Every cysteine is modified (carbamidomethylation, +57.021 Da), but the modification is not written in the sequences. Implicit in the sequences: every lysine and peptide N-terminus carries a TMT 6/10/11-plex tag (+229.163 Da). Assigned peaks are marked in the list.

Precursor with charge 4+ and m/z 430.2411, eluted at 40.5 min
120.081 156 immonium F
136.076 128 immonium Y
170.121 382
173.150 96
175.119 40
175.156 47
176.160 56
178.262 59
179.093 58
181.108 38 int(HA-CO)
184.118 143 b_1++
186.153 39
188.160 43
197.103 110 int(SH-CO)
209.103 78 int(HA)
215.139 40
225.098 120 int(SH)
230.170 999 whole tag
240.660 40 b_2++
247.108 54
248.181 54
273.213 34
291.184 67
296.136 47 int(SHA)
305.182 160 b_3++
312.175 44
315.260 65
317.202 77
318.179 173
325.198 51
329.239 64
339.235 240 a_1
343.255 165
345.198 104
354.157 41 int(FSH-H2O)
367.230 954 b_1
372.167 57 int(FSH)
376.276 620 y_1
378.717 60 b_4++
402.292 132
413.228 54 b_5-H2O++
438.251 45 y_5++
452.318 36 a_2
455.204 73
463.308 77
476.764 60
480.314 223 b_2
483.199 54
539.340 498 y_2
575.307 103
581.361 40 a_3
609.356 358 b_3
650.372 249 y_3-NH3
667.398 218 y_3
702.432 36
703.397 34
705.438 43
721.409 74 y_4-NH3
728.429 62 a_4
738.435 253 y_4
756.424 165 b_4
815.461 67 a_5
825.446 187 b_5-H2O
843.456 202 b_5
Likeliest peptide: HLEFSHAQYK
Certainty: 99%
Modified residues: only the fixed ones
Molecular formula: C74[13C]8H122N18[15N]2O20
Precursor error: -0.0 ppm
Bonds covered: 9 of 9

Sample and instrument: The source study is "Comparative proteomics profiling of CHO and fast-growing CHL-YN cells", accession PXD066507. The biological material was derived from Cricetulus griseus. The sample: tmt channels: CHO-K1-IgG cells, CHL-YN-IgG cells, lung tissue (triplicates); fraction: 12. The digestion used trypsin. The measurements used Orbitrap Fusion Lumos as the mass spectrometer and HCD for fragmentation.